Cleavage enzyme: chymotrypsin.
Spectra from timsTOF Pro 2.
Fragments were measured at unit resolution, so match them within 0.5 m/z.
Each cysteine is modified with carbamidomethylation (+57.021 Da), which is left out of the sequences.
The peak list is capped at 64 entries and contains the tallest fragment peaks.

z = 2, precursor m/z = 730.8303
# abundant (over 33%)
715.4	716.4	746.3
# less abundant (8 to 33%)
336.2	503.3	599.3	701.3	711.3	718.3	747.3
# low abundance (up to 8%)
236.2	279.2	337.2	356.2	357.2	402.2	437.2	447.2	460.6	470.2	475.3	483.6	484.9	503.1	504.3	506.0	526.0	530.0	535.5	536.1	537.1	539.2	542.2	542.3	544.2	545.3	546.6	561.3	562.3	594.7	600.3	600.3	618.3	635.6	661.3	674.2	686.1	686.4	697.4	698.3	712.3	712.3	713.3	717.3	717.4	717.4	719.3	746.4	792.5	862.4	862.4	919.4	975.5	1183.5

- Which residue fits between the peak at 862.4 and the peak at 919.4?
  That is a gap of 57.0, so it matches glycine (G) (residue mass 57.0).

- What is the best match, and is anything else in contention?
  1. GWPSNGFPGPQGPY, firm

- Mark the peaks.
  m/z 715.4: y7
m/z 746.3: b7
m/z 716.4: y7 isotope
m/z 718.3: a7
m/z 336.2: y3
m/z 599.3: b6
m/z 618.3: y6
m/z 279.2: y2
m/z 561.3: y5
m/z 698.3: y7-NH3
m/z 862.4: y8
m/z 697.4: y7-H2O
m/z 919.4: y9
m/z 447.2: y4-NH3
m/z 542.2: b5